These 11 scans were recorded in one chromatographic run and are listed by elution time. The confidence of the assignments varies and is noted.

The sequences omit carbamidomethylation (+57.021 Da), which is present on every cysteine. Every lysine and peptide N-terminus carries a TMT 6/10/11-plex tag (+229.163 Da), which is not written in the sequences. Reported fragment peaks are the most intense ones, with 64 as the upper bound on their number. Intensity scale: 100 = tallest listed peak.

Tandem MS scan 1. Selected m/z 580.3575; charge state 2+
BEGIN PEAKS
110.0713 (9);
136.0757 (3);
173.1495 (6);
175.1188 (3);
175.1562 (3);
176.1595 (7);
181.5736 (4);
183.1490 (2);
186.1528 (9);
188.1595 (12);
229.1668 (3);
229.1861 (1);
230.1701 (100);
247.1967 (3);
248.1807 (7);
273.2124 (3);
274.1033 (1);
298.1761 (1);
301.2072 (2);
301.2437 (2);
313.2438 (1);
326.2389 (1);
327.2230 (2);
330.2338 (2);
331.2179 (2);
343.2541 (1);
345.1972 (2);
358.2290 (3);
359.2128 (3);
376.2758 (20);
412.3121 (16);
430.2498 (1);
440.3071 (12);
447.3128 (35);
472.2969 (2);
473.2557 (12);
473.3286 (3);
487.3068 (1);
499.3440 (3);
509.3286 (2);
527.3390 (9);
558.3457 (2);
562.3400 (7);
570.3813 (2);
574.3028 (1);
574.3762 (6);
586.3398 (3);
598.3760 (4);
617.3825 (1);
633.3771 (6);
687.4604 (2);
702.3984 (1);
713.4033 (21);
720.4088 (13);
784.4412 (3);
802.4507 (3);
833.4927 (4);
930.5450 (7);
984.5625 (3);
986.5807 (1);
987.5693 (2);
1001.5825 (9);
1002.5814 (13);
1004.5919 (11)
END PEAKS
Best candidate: PISADAK (85%) / something unlisted (15%)
Mods: only the fixed ones | Intensity explained: 59%
Explained peaks: 230.1701 -> whole tag, 274.1033 -> internal SAD, 327.2230 -> b1, 376.2758 -> y1, 412.3121 -> a2, 440.3071 -> b2, 447.3128 -> y2, 499.3440 -> a3, 509.3286 -> b3-H2O, 527.3390 -> b3, 562.3400 -> y3, 570.3813 -> a4, 598.3760 -> b4, 633.3771 -> y4, 702.3984 -> y5-H2O, 713.4033 -> b5, 720.4088 -> y5, 784.4412 -> b6, 833.4927 -> y6

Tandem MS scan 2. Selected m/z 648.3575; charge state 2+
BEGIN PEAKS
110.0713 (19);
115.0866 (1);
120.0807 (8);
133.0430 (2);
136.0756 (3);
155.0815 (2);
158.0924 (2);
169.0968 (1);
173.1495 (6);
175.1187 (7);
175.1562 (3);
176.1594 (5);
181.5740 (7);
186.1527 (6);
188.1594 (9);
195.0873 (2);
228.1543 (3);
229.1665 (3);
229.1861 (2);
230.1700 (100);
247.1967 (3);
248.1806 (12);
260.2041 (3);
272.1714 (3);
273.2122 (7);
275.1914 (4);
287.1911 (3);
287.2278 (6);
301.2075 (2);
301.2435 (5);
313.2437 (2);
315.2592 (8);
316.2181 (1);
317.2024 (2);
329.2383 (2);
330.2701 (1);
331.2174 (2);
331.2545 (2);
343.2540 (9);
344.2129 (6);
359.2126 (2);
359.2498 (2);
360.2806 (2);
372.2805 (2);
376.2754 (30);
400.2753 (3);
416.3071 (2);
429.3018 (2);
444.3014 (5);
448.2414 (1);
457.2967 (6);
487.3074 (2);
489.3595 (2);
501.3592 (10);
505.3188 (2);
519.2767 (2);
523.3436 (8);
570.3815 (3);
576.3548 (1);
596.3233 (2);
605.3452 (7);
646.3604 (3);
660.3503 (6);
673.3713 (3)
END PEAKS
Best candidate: no peptide assigned

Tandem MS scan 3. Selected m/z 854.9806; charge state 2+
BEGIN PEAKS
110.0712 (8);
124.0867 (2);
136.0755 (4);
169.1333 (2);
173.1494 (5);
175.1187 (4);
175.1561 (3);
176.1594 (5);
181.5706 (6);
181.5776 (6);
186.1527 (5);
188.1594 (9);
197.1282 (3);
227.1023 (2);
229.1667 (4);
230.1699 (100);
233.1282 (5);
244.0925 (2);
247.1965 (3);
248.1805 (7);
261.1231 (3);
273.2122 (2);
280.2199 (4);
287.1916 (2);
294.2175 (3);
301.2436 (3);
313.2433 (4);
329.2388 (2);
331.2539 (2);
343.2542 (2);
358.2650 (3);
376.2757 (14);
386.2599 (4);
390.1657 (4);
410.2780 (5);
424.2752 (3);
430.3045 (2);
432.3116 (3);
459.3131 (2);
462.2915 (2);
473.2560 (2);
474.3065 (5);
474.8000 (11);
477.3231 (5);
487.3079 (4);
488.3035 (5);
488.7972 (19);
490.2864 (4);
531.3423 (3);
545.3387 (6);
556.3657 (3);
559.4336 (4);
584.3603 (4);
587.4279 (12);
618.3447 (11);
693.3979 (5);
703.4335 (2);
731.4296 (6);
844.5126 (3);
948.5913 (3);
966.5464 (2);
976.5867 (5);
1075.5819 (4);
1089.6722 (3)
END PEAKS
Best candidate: unknown

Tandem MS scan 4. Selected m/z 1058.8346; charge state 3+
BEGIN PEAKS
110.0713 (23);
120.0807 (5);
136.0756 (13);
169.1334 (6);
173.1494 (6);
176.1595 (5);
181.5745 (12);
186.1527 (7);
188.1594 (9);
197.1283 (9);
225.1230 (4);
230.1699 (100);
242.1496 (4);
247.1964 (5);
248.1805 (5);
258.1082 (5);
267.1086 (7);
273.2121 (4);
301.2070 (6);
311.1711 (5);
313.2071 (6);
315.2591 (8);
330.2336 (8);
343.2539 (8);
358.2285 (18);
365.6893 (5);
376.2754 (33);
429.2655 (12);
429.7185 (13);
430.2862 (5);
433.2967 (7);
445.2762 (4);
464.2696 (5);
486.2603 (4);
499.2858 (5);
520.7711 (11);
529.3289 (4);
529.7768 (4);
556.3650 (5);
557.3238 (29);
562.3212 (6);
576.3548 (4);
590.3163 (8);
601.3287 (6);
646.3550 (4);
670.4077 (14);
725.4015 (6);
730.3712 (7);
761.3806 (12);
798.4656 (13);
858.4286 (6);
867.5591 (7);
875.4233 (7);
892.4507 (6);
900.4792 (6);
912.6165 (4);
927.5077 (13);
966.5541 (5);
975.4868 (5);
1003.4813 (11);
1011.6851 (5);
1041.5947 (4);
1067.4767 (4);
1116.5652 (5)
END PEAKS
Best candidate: unknown

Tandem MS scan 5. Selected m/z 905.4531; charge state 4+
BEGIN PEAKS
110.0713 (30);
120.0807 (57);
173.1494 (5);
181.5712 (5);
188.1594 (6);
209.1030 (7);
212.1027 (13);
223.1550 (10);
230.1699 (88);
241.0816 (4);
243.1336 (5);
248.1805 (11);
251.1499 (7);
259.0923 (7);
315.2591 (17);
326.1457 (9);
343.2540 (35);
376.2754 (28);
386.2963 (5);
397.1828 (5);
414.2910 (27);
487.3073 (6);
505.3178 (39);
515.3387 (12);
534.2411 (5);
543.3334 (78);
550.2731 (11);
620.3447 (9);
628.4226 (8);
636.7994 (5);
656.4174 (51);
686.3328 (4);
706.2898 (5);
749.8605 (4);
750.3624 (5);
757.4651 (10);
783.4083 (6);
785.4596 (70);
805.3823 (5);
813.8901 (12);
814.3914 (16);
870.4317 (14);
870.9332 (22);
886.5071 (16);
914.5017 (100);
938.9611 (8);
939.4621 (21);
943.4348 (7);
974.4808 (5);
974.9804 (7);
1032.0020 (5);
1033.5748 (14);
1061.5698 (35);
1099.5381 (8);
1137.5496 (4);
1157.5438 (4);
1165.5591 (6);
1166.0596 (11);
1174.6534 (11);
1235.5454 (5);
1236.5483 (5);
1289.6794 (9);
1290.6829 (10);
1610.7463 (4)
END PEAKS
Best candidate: no confident match

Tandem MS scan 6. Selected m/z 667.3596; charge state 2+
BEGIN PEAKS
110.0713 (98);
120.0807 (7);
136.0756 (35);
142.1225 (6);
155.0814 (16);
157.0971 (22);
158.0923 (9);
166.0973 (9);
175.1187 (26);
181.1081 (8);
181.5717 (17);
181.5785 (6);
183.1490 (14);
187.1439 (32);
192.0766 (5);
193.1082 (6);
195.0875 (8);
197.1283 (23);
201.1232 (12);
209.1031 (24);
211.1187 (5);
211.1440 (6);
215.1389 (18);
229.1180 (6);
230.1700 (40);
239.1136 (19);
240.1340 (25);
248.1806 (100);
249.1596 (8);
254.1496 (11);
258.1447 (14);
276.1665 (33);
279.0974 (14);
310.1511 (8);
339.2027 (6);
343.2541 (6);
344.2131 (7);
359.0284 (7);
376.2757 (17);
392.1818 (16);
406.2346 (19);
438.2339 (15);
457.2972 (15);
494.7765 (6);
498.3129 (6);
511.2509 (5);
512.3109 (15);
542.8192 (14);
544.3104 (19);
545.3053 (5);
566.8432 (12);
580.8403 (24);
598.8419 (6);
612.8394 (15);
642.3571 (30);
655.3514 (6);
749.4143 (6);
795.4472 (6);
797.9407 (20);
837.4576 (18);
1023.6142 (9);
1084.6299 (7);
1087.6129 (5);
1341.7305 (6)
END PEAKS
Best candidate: unidentified

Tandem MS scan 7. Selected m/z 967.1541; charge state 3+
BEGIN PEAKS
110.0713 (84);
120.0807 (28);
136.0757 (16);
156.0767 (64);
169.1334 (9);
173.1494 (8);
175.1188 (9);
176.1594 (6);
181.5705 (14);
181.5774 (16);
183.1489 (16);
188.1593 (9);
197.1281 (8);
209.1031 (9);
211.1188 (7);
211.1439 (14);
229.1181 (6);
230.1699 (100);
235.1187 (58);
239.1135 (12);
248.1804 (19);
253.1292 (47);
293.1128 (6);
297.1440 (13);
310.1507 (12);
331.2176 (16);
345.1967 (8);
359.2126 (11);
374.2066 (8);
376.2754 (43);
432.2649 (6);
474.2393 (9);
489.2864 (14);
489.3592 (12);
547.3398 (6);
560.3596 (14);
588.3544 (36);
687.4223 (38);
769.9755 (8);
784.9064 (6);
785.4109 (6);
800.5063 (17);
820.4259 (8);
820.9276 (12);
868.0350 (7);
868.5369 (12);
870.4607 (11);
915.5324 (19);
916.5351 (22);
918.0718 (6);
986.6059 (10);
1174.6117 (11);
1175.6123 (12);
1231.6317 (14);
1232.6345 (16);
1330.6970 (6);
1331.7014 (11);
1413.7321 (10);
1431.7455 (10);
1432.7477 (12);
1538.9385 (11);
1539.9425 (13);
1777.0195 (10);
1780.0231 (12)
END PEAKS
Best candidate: not identified

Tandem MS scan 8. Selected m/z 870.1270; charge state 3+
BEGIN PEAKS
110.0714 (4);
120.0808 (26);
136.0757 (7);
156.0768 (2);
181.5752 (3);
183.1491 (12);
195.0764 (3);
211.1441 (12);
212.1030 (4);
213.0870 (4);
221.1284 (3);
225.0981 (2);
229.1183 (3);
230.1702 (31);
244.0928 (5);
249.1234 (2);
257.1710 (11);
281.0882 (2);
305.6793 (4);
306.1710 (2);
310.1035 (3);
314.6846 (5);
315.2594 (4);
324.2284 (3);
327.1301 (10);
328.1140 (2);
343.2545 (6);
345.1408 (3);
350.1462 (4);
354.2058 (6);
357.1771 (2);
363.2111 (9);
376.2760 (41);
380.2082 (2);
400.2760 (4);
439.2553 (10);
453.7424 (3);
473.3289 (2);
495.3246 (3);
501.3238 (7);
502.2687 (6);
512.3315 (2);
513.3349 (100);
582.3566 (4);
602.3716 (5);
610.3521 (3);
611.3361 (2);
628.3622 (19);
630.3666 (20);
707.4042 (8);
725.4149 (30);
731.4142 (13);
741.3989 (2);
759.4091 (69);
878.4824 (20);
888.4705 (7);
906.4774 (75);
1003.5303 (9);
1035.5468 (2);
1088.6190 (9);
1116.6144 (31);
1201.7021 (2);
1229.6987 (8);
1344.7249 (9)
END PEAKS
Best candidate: unidentified

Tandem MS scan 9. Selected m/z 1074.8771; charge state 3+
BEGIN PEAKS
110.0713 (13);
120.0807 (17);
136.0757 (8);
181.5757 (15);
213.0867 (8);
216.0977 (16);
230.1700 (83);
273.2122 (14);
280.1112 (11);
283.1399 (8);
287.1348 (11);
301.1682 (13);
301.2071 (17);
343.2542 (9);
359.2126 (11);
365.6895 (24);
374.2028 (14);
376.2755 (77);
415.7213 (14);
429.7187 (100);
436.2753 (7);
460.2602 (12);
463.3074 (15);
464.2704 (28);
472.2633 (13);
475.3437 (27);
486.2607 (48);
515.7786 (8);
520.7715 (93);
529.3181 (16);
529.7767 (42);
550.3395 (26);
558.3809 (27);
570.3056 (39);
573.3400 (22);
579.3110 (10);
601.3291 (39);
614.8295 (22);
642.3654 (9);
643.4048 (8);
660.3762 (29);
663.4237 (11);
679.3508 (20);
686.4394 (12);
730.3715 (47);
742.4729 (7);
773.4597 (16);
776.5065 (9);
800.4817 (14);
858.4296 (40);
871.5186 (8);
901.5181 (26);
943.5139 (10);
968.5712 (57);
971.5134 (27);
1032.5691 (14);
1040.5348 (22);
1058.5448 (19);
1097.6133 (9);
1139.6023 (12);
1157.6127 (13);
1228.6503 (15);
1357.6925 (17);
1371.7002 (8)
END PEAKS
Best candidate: ETISLQM[Oxidation]EEFNTAIYSNDDLLSSK (90%)
Mods: oxidation on M7 | Intensity explained: 25% | Protein: Reticulon-4 (Rtn4, Q99P72)
Explained peaks: 120.0807 -> immonium F, 136.0757 -> immonium Y, 230.1700 -> whole tag, 359.2126 -> b1, 376.2755 -> y1, 460.2602 -> b2, 463.3074 -> y2, 550.3395 -> y3, 573.3400 -> b3, 642.3654 -> b4-H2O, 660.3762 -> b4, 663.4237 -> y4, 773.4597 -> b5, 776.5065 -> y5, 901.5181 -> b6
Probably co-isolated: AYHEQLSVAEITNACFEPANQM[Oxidation]VK (3+), giving 464.2704 -> b2, 475.3437 -> y2, 601.3291 -> b3, 730.3715 -> b4, 858.4296 -> b5, 971.5134 -> b6, 1032.5691 -> y7, 1058.5448 -> b7, 1157.6127 -> b8, 1228.6503 -> b9, 1357.6925 -> b10

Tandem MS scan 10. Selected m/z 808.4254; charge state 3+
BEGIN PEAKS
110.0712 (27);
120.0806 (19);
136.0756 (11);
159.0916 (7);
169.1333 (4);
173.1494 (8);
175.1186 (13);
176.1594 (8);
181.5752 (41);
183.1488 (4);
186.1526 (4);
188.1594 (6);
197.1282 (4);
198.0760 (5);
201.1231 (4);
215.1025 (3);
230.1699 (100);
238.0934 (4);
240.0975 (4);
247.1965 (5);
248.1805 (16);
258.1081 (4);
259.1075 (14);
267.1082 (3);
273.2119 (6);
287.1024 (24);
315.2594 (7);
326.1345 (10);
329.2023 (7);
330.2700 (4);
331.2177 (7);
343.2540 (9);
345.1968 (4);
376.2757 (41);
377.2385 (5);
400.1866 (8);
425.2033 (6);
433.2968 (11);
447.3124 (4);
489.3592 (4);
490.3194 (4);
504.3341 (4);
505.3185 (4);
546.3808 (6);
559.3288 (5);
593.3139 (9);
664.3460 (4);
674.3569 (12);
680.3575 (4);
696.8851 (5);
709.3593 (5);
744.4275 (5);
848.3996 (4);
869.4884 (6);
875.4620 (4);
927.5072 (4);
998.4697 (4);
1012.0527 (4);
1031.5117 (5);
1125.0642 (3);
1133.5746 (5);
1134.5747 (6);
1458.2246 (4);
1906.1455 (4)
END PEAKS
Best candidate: none found

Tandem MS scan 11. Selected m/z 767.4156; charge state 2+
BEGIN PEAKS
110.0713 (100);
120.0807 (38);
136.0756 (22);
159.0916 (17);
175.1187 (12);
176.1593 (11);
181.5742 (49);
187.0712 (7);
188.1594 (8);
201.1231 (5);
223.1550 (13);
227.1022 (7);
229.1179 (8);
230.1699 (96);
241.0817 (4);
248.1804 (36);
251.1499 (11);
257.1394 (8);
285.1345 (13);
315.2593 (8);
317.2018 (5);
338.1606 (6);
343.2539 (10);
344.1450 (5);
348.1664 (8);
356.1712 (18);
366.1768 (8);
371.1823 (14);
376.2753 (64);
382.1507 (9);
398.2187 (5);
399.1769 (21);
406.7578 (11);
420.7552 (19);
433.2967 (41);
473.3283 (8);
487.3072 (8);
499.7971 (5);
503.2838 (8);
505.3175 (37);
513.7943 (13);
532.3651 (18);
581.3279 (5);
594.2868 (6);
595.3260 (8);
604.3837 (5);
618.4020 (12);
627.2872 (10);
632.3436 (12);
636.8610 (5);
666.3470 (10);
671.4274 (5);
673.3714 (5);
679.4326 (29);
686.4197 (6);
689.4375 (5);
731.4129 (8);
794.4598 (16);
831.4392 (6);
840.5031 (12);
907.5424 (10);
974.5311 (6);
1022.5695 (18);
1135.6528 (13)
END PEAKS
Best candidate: unidentified

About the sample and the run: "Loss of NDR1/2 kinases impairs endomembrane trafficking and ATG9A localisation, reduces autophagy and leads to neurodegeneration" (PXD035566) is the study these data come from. This one is from Mus musculus. The sample: strain: C57BL/6J background; material: hippocampus; time: postnatal day 20; extract: total proteome (phospho-enrichment flow-through), high-pH reversed-phase fraction; tmt mix: 5 control and 5 Ndr1/2 double knockout hippocampi; fraction: high-pH fraction 4. Digested with trypsin. For these measurements the instrument was Orbitrap Eclipse and fragmentation was done by HCD.